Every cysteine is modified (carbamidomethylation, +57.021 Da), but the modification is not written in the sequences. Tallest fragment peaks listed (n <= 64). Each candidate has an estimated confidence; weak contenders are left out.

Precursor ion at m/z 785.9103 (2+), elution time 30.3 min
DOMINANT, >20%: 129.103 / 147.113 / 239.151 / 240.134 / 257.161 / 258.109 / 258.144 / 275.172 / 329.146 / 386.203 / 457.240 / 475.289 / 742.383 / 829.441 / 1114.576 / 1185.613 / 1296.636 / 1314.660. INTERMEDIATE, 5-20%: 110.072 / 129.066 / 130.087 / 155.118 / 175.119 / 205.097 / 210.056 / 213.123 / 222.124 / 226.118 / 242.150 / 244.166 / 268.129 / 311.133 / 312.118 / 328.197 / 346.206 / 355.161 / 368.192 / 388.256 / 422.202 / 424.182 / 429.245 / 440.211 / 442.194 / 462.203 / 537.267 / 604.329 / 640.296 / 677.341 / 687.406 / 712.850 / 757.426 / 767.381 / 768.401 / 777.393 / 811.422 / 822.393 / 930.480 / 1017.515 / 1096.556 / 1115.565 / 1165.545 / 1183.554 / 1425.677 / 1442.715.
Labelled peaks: y10 1114.58, y1-H2O 129.10, y7 829.44, b2 257.16, y2-NH3 258.14, b2-NH3 240.13, b4 457.24, b2-H2O 239.15, y1 147.11, y12 1314.66, b7 742.38, internal-QEA 329.15, y11 1185.61, y2 275.17, internal-QE 258.11, b3 386.20, b12 1296.64, y4 475.29, internal-PQE 355.16, y1-NH3 130.09, b4-NH3 440.21, b3-H2O 368.19, internal-PQ 226.12, y10-H2O 1096.56, y9 1017.52, precursor-NH3++ 777.39, y5 604.33, b8-NH3 822.39, internal-QEA-H2O 311.13, b5-NH3 537.27, y13-NH3 1425.68, y8 930.48, internal-PSTPQE 640.30, b11-H2O 1165.55, internal-IQ 242.15, y13 1442.72, b11 1183.55, y7-H2O 811.42, internal-PQES 442.19, b13++ 712.85, y3 388.26, a4 429.25
Ranked matches:
* KQEAPSTPQESIQK (99%)
Modified residues: none
Calculated monoisotopic mass: 1569.7999 Da
Precursor error: +3.9 ppm
Intensity explained: 81%
Bonds covered: 12 of 13
Organism: Caenorhabditis elegans
Observed mass: 1569.806 Da
Stretches of unproven order: P8-Q9

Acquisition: Organisms in this study: Caenorhabditis elegans and Homo sapiens. Proteolytic enzyme: trypsin. Recorded with HCD fragmentation (instrument: Q Exactive HF).